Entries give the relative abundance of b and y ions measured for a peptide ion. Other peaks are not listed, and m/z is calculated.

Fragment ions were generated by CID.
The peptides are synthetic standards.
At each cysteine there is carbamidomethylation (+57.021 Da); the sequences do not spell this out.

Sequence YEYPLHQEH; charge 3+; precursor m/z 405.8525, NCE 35
143.06 [5] y2^2
156.08 [295] y1
207.09 [9] y3^2
275.62 [234] y4^2
285.12 [26] y2
293.11 [2134] b2
332.16 [179] y5^2
380.69 [1518] y6^2
413.18 [78] y3
456.18 [108] b3
462.22 [9999] y7^2
466.22 [25] b7^2
526.74 [1898] y8^2
530.74 [161] b8^2
550.24 [201] y4
553.23 [63] b4
663.32 [90] y5
666.31 [33] b5
760.37 [152] y6
803.37 [3] b6

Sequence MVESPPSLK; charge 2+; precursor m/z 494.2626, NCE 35
147.11 [33] y1
222.64 [4] y4^2
231.12 [2824] b2
260.20 [36] y2
271.17 [93] y5^2
314.69 [6] y6^2
347.23 [53] y3
360.16 [998] b3
379.21 [120] y7^2
428.74 [510] y8^2
444.28 [135] y4
447.19 [784] b4
541.33 [1527] y5
544.24 [41] b5
628.37 [2597] y6
641.30 [43] b6
728.33 [31] b7
757.41 [9999] y7
841.41 [152] b8
856.48 [748] y8

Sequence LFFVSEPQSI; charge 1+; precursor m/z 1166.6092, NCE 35
347.19 [50] y3
408.23 [423] b3
444.25 [9999] y4
507.30 [405] b4
573.29 [547] y5
594.33 [179] b5
660.32 [1261] y6
723.37 [3833] b6
759.39 [431] y7
820.42 [49] b7
906.46 [1385] y8
948.48 [1345] b8
1035.51 [3059] b9
1053.53 [157] y9

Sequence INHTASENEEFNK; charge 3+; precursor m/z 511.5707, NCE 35
147.11 [212] y1
183.10 [14] b3^2
204.62 [9] y3^2
228.13 [179] b2
233.62 [72] b4^2
261.16 [911] y2
269.14 [326] y4^2
269.14 [326] b5^2
312.66 [566] b6^2
333.66 [298] y5^2
365.19 [458] b3
377.18 [1859] b7^2
390.68 [3947] y6^2
408.22 [5146] y3
434.20 [3200] b8^2
455.20 [799] y7^2
466.24 [382] b4
498.72 [6254] y8^2
498.72 [6254] b9^2
534.24 [180] y9^2
537.27 [9999] y4
537.28 [9999] b5
563.24 [3020] b10^2
584.76 [269] y10^2
624.31 [1627] b6
636.78 [1098] b11^2
653.29 [197] y11^2
666.31 [4294] y5
753.35 [3032] b7
780.35 [4404] y6
867.40 [600] b8
909.39 [366] y7
996.43 [284] y8
996.44 [284] b9
1125.48 [102] b10
1168.51 [40] y10

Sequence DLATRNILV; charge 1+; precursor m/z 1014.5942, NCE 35
300.16 [21] b3
344.25 [6] y3
401.20 [62] b4
458.30 [8] y4
557.30 [471] b5
614.40 [145] y5
671.35 [392] b6
715.45 [153] y6
784.43 [356] b7
786.48 [311] y7
897.52 [1183] b8
899.57 [9999] y8

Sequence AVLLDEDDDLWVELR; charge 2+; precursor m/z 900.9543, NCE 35
284.20 [1084] b3
288.20 [1968] y2
397.28 [897] b4
417.25 [6576] y3
512.31 [803] b5
516.31 [7211] y4
523.27 [250] y8^2
641.35 [1715] b6
645.30 [341] y10^2
702.39 [8612] y5
702.82 [8612] y11^2
756.38 [3108] b7
759.36 [2490] y12^2
815.48 [9164] y6
815.90 [9164] y13^2
865.44 [1211] y14^2
871.40 [2419] b8
930.50 [1948] y7
986.43 [2494] b9
1045.53 [3200] y8
1099.52 [3330] b10
1160.56 [5454] y9
1285.59 [5986] b11
1289.60 [2912] y10
1384.66 [5585] b12
1404.63 [9999] y11
1513.71 [1918] b13
1517.71 [2685] y12
1626.79 [1142] b14
1630.80 [309] y13

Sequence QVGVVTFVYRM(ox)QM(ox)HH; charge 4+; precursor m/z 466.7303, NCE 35
147.07 [17] y2^2
147.40 [17] y3^3
156.08 [578] y1
190.08 [18] y4^3
228.13 [184] b2
239.09 [39] y5^3
284.62 [155] y4^2
285.16 [155] b3
291.13 [49] y6^3
293.14 [424] y2
345.48 [220] y7^3
358.14 [190] y5^2
378.50 [2187] y8^3
384.22 [356] b4
427.53 [2785] y9^3
436.19 [792] y6^2
440.17 [252] y3
483.29 [782] b5
517.72 [3969] y7^2
527.26 [197] y12^3
546.26 [2888] y13^3
567.25 [9999] y8^2
568.23 [2060] y4
570.28 [491] b14^3
575.32 [214] b10^2
579.29 [196] y14^3
584.34 [850] b6
640.79 [8339] y9^2
691.31 [3134] y10^2
715.27 [112] y5
731.41 [660] b7
740.84 [1511] y11^2
786.39 [52] b13^2
790.38 [31] y12^2
830.48 [82] b8
868.42 [3] y14^2

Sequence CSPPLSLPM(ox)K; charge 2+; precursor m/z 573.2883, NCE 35
248.07 [939] b2
294.15 [25] y2
296.16 [15] y5^2
345.12 [130] b3
391.20 [1070] y3
401.23 [91] y7^2
449.76 [9999] y8^2
493.27 [137] y9^2
504.29 [293] y4
555.26 [856] b5
591.32 [368] y5
642.29 [160] b6
704.40 [78] y6
755.38 [702] b7
801.45 [529] y7
852.43 [27] b8
898.51 [4184] y8
985.54 [53] y9
999.46 [143] b9

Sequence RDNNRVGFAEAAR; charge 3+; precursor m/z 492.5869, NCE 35
159.10 [101] y3^2
175.12 [2627] y1
246.16 [341] y2
259.14 [83] y5^2
272.14 [3210] b2
317.19 [5019] y3
328.66 [3933] b5^2
332.67 [118] y6^2
361.19 [235] y7^2
378.20 [313] b6^2
386.18 [789] b3
406.71 [657] b7^2
410.72 [223] y8^2
446.24 [2186] y4
488.77 [66] y9^2
500.22 [828] b4
515.76 [2170] b9^2
517.27 [5131] y5
545.79 [922] y10^2
580.28 [9999] b10^2
602.81 [8271] y11^2
615.80 [5644] b11^2
651.32 [7016] b12^2
656.32 [168] b5
660.33 [5307] y12^2
664.34 [1676] y6
721.36 [5502] y7
812.41 [20] b7
820.43 [3000] y8
959.48 [128] b8
1030.52 [266] b9
1159.56 [14] b10
1230.60 [8] b11

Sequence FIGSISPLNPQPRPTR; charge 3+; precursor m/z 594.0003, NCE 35
175.12 [40] y1
187.11 [55] y3^2
261.16 [991] b2
276.17 [37] y2
318.18 [229] b3
373.22 [49] y3
377.72 [101] y6^2
405.21 [401] b4
426.25 [309] y7^2
483.27 [332] y8^2
518.30 [776] b5
529.32 [143] y4
539.81 [217] y9^2
588.34 [1876] y10^2
605.33 [134] b6
626.37 [65] y5
631.85 [6552] y11^2
688.39 [1921] y12^2
702.38 [83] b7
731.91 [614] y13^2
752.92 [268] b14^2
754.43 [41] y6
760.42 [9999] y14^2
803.44 [84] b15^2
815.47 [74] b8
816.96 [173] y15^2
851.48 [35] y7
929.51 [93] b9
965.53 [4] y8
1026.56 [14] b10
1407.77 [2] b13

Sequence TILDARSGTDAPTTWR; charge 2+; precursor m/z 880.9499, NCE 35
361.20 [112] y2
443.25 [74] b4
458.25 [91] b9^2
462.25 [5] y3
474.23 [9] y8^2
502.74 [11] y9^2
514.29 [121] b5
546.26 [96] y10^2
551.28 [187] b11^2
563.29 [135] y4
624.31 [248] y11^2
650.33 [64] b13^2
659.83 [9999] y12^2
660.35 [9999] y5
670.39 [376] b6
700.85 [40] b14^2
717.34 [359] y13^2
731.38 [9008] y6
757.42 [280] b7
773.88 [326] y14^2
793.89 [259] b15^2
814.44 [126] b8
830.43 [81] y15^2
846.41 [185] y7
915.49 [90] b9
947.46 [64] y8
1004.48 [187] y9
1030.52 [6991] b10
1091.51 [727] y10
1101.55 [478] b11
1247.61 [8] y11
1299.65 [78] b13
1400.70 [111] b14
1433.68 [31] y13
1586.78 [125] b15

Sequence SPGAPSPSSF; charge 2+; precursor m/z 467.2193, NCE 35
166.09 [9999] y1
185.09 [420] b2
242.11 [238] b3
253.12 [8510] y2
313.15 [1433] b4
340.15 [278] y3
410.20 [519] b5
437.20 [3884] y4
497.24 [4602] b6
524.24 [322] y5
594.29 [180] b7
621.29 [1979] y6
681.32 [3447] b8
692.33 [68] y7
749.35 [158] y8
768.35 [5209] b9

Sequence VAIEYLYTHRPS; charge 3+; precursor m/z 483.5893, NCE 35
171.11 [844] b2
180.11 [22] y3^2
203.10 [120] y2
284.20 [218] b3
299.16 [100] y5^2
359.20 [983] y3
380.69 [227] y6^2
413.24 [216] b4
437.23 [189] y7^2
496.26 [81] y4
518.76 [1437] y8^2
576.30 [43] b5
583.29 [2223] y9^2
597.31 [126] y5
623.83 [98] b10^2
639.83 [9999] y10^2
672.36 [35] b11^2
675.35 [5019] y11^2
689.39 [198] b6
760.37 [72] y6
852.45 [94] b7
873.46 [18] y7
953.50 [4] b8
1036.52 [4] y8
1165.56 [3] y9

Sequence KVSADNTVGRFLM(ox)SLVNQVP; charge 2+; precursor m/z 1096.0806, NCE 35
343.20 [4] y3
386.24 [9] b4
457.24 [25] y4
501.27 [139] b5
514.78 [2] b10^2
556.31 [13] y5
588.31 [34] b11^2
615.31 [22] b6
660.36 [9] y11^2
669.39 [23] y6
716.36 [20] b7
718.37 [33] b13^2
738.41 [34] y13^2
756.43 [32] y7
815.43 [117] b8
818.43 [109] b15^2
867.96 [327] b16^2
872.45 [55] b9
903.46 [73] y8
903.46 [73] y16^2
924.99 [260] b17^2
938.98 [52] y17^2
982.50 [234] y18^2
989.01 [1854] b18^2
1016.54 [235] y9
1028.55 [81] b10
1038.55 [9999] b19^2
1163.61 [8] y10
1175.62 [24] b11
1288.70 [186] b12
1319.71 [23] y11
1376.74 [93] y12
1435.74 [170] b13
1475.80 [57] y13
1522.77 [29] b14
1576.85 [48] y14
1635.85 [118] b15
1690.89 [179] y15
1734.92 [247] b16
1848.96 [47] b17
1876.96 [10] y17
1963.99 [4] y18
1977.02 [7] b18